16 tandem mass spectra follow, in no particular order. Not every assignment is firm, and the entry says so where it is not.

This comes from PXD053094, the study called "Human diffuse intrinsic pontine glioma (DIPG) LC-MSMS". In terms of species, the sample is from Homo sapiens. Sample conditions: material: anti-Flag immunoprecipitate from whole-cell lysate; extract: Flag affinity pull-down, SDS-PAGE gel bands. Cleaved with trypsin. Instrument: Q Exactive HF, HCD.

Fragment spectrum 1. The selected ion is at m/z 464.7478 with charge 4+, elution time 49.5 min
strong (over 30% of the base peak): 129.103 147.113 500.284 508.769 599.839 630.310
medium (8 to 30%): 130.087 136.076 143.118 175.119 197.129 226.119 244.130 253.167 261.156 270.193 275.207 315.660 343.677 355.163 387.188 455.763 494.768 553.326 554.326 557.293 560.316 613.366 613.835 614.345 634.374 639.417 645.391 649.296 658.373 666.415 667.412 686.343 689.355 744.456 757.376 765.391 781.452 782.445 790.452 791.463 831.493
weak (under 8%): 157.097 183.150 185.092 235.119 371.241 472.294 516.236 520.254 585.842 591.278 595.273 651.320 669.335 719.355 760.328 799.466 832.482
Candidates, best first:
1. LRE(+14.02)FEGRGGPLPQEEK | 30%
What each peak is:
508.769 b9^2
129.103 y1-H2O
147.113 y1
630.310 y5
613.835 b11^2
130.087 y1-NH3
253.167 b2-NH3
315.660 y5^2
557.293 b10^2
270.193 b2
689.355 b5
355.163 PQE internal
560.316 b4
387.188 y3-H2O
516.236 y4-NH3

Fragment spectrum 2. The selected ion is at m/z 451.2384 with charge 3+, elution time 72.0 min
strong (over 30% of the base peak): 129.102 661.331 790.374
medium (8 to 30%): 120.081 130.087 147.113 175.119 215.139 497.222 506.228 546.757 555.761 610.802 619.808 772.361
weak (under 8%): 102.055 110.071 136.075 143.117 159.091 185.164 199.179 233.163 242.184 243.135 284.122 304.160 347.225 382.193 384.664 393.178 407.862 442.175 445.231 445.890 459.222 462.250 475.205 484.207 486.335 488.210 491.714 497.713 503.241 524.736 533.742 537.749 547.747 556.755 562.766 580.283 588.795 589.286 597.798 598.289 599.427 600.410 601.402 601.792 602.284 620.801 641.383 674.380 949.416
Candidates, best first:
1. LKVPEWVDTVK with a calcium ion in place of two protons (+37.947 Da); the site is not settled | 90%
What each peak is:
129.102 y1-H2O
555.761 y9^2
619.808 y10^2
610.802 y10-H2O^2
546.757 y9-H2O^2
506.228 y8^2
147.113 y1
497.222 y8-H2O^2
130.087 y1-NH3
445.231 prec-H2O^3
503.241 b8^2
159.091 imm W
497.713 y8-NH3^2
462.250 y4
242.184 b2
347.225 y3

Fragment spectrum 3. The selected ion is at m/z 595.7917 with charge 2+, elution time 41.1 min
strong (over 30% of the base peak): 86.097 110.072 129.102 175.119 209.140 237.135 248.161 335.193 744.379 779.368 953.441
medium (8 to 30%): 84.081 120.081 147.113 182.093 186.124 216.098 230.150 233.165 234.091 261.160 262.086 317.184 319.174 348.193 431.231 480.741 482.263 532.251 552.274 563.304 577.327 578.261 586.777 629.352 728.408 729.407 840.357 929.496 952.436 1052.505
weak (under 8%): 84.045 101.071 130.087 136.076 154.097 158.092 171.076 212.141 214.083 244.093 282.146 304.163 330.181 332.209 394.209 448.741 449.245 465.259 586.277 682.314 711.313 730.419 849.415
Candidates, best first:
1. SC(+71.04)GKDGFHIR | 75%
What each peak is:
110.072 imm H
175.119 y1
86.097 imm L/I
744.379 y6
84.081 imm K-NH3
929.496 y8
120.081 imm F
234.091 a2
629.352 y5
552.274 y9^2
262.086 b2
158.092 y1-NH3

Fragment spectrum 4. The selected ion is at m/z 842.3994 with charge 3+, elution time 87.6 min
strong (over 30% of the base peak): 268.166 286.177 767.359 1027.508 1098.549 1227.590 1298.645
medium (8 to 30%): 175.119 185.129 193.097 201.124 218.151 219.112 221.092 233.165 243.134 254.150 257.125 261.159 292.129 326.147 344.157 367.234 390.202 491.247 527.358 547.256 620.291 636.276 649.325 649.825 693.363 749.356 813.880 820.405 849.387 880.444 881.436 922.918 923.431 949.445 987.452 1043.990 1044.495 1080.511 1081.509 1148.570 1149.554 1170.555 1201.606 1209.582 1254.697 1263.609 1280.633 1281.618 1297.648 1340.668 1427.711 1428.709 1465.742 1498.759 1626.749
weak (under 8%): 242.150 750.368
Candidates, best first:
1. GYAFIEFASFEDAKEALNSC(+71.04)NK | 70%
What each peak is:
193.097 a2
292.129 b3
221.092 b2
987.452 y17^2
922.918 y16^2
1044.495 y18^2+i
820.405 y7
849.387 y15^2
881.436 b8-H2O
813.880 y14^2
390.202 FIE internal
261.159 y2
1263.609 y11
1043.990 y18^2
949.445 y8
1626.749 y14
1148.570 y10
636.276 y5
749.356 y6

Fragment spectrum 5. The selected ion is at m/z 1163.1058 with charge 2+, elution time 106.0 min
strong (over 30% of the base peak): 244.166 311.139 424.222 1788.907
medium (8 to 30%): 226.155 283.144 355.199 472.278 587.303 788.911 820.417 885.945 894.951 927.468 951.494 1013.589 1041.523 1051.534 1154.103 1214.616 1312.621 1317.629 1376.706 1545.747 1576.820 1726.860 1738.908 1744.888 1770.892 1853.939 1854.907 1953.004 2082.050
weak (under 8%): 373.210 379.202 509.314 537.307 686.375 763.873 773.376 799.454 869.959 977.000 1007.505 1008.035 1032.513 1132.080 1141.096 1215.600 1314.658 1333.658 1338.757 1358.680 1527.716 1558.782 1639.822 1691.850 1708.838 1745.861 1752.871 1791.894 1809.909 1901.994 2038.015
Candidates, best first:
1. YFILPDSLPLDTLLVDVEPK, carrying a calcium ion in place of two protons (+37.947 Da) at an undetermined site | 90%
What each peak is:
311.139 b2
244.166 y2
424.222 b3
1788.907 y16
283.144 a2
894.951 y16^2
1376.706 y12
1154.103 prec-H2O^2
1770.892 y16-H2O
2082.050 b18
1312.621 b11
1853.939 b16
587.303 y5
472.278 y4
355.199 y3-H2O
951.494 y17^2
1013.589 y9
1576.820 y14
226.155 y2-H2O
788.911 y14^2
885.945 y16-H2O^2
1953.004 b17
1738.908 b15
537.307 b4
1008.035 y18^2
686.375 y6
1901.994 y17
373.210 y3
1358.680 y12-H2O
1639.822 b14
1691.850 y15
799.454 y7
1558.782 y14-H2O
509.314 a4

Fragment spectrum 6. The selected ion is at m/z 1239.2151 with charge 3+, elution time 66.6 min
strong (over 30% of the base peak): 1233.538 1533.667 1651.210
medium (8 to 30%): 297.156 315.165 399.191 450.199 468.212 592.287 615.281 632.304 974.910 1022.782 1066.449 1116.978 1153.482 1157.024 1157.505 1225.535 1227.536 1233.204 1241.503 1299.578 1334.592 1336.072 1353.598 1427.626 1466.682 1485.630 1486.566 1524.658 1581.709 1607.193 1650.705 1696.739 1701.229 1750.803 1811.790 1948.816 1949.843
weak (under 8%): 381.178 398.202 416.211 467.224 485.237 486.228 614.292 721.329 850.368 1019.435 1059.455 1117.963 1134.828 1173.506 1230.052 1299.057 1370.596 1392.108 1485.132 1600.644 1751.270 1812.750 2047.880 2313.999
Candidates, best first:
1. QSVTSFPDADAFHHQVHDDDLLSSSEEEC(+57.02)KD(+14.02)R | 40%
2. QSVTSFPDADAFHHQVHDDDLLSSSEEEC(+57.02)K(+14.02)DR | 40%
3. QSVTSFPDADAFHHQVHDDDLLSSSEEEC(+57.02)KDR(+14.02) | 5%
The fragments leave the site open.
What each peak is under the best match:
1233.538 prec-NH3^3
1533.667 y26^2
1651.210 y28^2+i
1334.592 y22^2
1233.204 prec-H2O^3
1466.682 y12
1427.626 y24^2
1607.193 y27^2
1696.739 y14
1581.709 y13
399.191 b4-NH3
1701.229 y29^2
297.156 b3-H2O
1650.705 y28^2
1524.658 y26-H2O^2
1485.630 y25^2+i
1353.598 y11
1157.024 y19^2
1153.482 y9
974.910 y16^2
1750.803 b16-NH3
1948.816 y16
1225.535 y20^2
315.165 b3
1811.790 y15
632.304 b6-H2O
1066.449 y8
1116.978 b20-NH3^2
592.287 y4
1059.455 b19-NH3^2
486.228 b5-NH3
1230.052 b22-NH3^2
398.202 b4-H2O
1485.132 y25^2
850.368 y6
485.237 b5-H2O
721.329 y5
1173.506 b21-NH3^2
1299.057 y21^2
416.211 b4
1392.108 y23^2
2047.880 y17

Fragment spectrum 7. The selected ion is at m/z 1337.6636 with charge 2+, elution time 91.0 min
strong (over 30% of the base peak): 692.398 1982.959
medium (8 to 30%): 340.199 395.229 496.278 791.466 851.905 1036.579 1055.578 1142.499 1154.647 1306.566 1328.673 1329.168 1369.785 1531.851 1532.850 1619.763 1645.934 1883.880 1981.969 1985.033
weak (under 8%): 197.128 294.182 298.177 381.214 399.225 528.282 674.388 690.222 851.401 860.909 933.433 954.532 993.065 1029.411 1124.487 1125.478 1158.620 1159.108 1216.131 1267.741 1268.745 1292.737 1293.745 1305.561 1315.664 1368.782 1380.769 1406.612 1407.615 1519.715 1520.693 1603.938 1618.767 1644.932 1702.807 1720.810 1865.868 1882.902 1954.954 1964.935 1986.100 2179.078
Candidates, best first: no confident match

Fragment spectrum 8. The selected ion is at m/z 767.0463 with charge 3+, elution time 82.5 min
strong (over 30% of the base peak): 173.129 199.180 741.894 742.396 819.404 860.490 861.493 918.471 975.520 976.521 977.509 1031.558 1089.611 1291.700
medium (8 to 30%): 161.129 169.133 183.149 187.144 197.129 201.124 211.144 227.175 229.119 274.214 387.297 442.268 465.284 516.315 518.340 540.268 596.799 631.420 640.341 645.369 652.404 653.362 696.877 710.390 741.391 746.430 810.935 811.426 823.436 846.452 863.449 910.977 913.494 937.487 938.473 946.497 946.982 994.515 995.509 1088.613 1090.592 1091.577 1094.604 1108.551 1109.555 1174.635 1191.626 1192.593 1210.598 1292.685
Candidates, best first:
1. YSTPATLEQNYIVC(+71.04)ELQQK | 40%
What each peak is:
918.471 y7
819.404 y6
1031.558 y8
516.315 y4

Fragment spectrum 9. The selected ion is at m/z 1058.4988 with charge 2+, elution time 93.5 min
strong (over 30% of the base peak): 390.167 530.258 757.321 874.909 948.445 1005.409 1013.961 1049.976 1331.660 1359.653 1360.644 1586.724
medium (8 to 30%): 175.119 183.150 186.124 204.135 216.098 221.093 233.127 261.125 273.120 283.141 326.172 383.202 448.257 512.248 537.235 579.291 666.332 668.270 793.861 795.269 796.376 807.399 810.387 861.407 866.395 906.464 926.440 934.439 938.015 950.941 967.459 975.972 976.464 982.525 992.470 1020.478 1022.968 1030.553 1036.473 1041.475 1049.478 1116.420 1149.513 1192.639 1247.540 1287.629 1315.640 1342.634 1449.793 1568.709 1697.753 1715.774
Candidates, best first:
1. TNGKEPELLEPIPYEFMA plus a potassium ion in place of a proton (+37.956 Da), site not determined | 90%
What each peak is:
1586.724 y13
530.258 b5
874.909 b15^2
1359.653 b12
1049.976 prec-NH3^2
757.321 y6
948.445 b16^2
390.167 PYE internal
1013.961 b17^2
1331.660 a12
537.235 PYEF internal
1049.478 prec-H2O^2
186.124 GK internal
512.248 b5-H2O
1149.513 b10
261.125 PY internal
950.941 y16^2
866.395 b15-NH3^2
810.387 b14^2
1715.774 y14
1247.540 y10
1697.753 y14-H2O
216.098 b2
233.127 PY-CO internal
1568.709 y13-H2O
383.202 b4-H2O
273.120 b3
982.525 b9
967.459 y8
1342.634 b12-NH3
221.093 y2
668.270 PYEFM internal

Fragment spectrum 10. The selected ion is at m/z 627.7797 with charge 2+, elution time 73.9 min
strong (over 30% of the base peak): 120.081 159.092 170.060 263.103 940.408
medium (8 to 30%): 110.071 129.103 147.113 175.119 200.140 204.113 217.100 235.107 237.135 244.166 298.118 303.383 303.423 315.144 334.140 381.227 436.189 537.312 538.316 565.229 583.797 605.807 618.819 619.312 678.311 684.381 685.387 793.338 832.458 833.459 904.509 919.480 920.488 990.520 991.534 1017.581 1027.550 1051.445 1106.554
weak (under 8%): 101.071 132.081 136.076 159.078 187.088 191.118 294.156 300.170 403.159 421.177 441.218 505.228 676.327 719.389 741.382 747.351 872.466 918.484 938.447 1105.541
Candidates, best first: none found

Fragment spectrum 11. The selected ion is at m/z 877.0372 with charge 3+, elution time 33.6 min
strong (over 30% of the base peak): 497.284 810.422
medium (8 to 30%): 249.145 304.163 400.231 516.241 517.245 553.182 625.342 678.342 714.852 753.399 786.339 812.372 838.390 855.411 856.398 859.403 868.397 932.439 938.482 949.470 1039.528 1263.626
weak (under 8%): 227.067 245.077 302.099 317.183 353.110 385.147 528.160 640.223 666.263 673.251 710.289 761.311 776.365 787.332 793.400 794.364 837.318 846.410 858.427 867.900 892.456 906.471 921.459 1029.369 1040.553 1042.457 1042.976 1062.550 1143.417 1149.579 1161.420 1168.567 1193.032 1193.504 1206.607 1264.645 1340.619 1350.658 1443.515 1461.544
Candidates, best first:
1. EDGN(+0.98)EEDKENQGDETQGQQPPQR | 85%
2. EDGNEEDKEN(+0.98)QGDETQGQQPPQR | 10%
The fragments leave the site open.
Modified residues: deamidation on N4; Formula: C102H157N33O49; Error: +3.4 ppm; Order not shown by the fragments: E1-D2, N4-N10, G12-D13, P21-R23
What each peak is under the best match:
497.284 y4
810.422 y7
938.482 y8
625.342 y5
1039.528 y9
400.231 y3
753.399 y6
249.145 y4^2
1168.567 y10
921.459 y8-NH3
1340.619 y12
227.067 b2-H2O
793.400 y7-NH3
528.160 b5-H2O
1029.369 b9-H2O
1443.515 b13-H2O
245.077 b2
1143.417 b10-H2O
1161.420 b10
302.099 b3

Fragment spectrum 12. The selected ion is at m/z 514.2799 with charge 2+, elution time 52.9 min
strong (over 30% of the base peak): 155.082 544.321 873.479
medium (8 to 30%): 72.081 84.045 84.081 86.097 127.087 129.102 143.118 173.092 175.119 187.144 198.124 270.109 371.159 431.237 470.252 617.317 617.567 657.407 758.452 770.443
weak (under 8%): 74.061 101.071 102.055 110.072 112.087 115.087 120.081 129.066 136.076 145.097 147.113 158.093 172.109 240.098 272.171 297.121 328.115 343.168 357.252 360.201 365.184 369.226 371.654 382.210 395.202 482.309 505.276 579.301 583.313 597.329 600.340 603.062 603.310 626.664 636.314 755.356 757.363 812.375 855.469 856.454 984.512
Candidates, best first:
1. SFVPLLDSK + a sodium ion in place of a proton (+21.982 Da) (site open) | 40%
What each peak is:
544.321 b5
86.097 imm L/I
657.407 b6
84.081 imm K-NH3
72.081 imm V
431.237 b4
129.102 y1-H2O
371.159 y3
147.113 y1
597.329 y5
120.081 imm F
505.276 prec-H2O^2

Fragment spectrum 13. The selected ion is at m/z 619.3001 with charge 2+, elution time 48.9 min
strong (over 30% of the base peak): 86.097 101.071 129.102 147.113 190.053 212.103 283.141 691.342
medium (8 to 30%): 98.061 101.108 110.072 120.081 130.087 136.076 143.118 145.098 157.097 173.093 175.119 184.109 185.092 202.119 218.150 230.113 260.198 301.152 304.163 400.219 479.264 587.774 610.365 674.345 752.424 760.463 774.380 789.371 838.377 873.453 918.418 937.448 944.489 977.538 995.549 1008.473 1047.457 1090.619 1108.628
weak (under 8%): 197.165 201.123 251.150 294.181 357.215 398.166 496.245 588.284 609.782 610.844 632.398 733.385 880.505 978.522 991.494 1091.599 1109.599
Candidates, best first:
1. (+57.02)-ATAVM(+15.99)PDGQFK | 70%
What each peak is:
129.102 y1-H2O
691.342 y6
101.071 a1
147.113 y1
283.141 b3-H2O
212.103 b2-H2O
838.377 y7
479.264 y4
130.087 y1-NH3
1008.473 y9
230.113 b2
944.489 y9-CH4SO
774.380 y7-CH4SO
301.152 b3
937.448 y8
400.219 b4
120.081 imm F
202.119 a2
101.108 imm K
398.166 PDGQ internal
294.181 y2

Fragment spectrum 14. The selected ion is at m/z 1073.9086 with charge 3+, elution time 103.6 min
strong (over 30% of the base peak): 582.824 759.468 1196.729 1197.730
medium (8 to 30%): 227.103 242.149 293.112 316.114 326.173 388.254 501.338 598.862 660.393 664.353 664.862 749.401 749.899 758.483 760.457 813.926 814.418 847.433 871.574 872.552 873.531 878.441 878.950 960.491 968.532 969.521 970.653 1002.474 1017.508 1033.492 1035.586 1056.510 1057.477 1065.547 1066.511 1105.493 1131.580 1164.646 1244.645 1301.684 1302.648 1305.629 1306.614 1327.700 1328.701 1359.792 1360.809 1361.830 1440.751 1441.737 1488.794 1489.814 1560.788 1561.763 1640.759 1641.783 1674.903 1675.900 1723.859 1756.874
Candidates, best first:
1. (+57.02)-LMGHLGVVLYEYLGEEYPEVLGSILGALK | 10%
2. LMGH(+57.02)LGVVLYEYLGEEYPEVLGSILGALK | 10%
3. LMGHLGVVLYEYLGEE(+57.02)YPEVLGSILGALK | 5%
4. LMGHLGVVLYEYLGE(+57.02)EYPEVLGSILGALK | 5%
The fragments leave the site open.
What each peak is under the best match:
1197.730 y12+i
1196.729 y12
758.483 y8
1675.900 y16+i
871.574 y9
1359.792 y13
1674.903 y16
326.173 PEV internal
598.862 y12^2
388.254 y4
501.338 y5
316.114 GEE internal
242.149 LGA internal

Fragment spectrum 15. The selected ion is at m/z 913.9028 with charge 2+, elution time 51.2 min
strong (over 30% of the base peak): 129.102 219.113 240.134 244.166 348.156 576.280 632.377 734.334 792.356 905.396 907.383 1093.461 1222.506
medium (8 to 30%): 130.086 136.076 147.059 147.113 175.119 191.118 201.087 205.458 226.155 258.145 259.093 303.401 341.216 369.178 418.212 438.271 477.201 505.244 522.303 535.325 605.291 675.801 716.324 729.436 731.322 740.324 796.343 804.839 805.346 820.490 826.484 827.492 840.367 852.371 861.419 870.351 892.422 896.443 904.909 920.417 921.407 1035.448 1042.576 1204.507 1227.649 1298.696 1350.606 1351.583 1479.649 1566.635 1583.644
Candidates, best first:
1. FAEEKEWDSEASC(+71.04)PK | 90%
Modified residues: propionamide on C13; Formula: C79H115N19O29S; Error: +4.5 ppm; Order not shown by the fragments: S9-E10
What each peak is:
1093.461 y9
1222.506 y10
244.166 y2
129.102 y1-H2O
792.356 y7
907.383 y8
734.334 b6
219.113 b2
905.396 prec-NH3^2
348.156 b3
576.280 y5
240.134 EK-H2O internal
477.201 b4
1350.606 y11
740.324 y12^2
418.212 y3
716.324 b6-H2O
191.118 a2
675.801 y11^2
505.244 y4
147.113 y1
1035.448 b8
840.367 y14^2
226.155 y2-H2O
259.093 EE internal
892.422 a7
1204.507 y10-H2O
796.343 y13-NH3^2
1479.649 y12
605.291 b5
258.145 EK internal
731.322 y12-H2O^2
805.346 y13^2+i
1583.644 b13
920.417 b7
804.839 y13^2
201.087 AE internal
130.086 y1-NH3

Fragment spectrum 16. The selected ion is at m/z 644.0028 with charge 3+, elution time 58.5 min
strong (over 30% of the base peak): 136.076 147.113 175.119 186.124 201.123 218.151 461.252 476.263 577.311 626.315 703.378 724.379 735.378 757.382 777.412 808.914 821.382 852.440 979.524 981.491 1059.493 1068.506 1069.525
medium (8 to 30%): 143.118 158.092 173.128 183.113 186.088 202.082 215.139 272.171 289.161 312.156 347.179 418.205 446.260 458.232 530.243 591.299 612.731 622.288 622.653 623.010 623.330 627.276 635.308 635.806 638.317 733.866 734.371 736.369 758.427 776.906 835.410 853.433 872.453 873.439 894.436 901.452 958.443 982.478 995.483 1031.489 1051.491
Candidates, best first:
1. (+57.02)-AGKFPSLLTHNENM(+15.99)VAK | 70%
What each peak is:
147.113 y1
735.378 y13^2
461.252 b4
703.378 y13-CH4SO^2
808.914 y14^2
821.382 y7
1059.493 y9
201.123 y2-NH3
218.151 y2
777.412 y14-CH4SO^2+i
757.382 y7-CH4SO
758.427 b7
958.443 y8
186.088 b2
158.092 a2
734.371 b13^2+i
776.906 y14-CH4SO^2
733.866 b13^2
638.317 prec-NH3^3
530.243 y9^2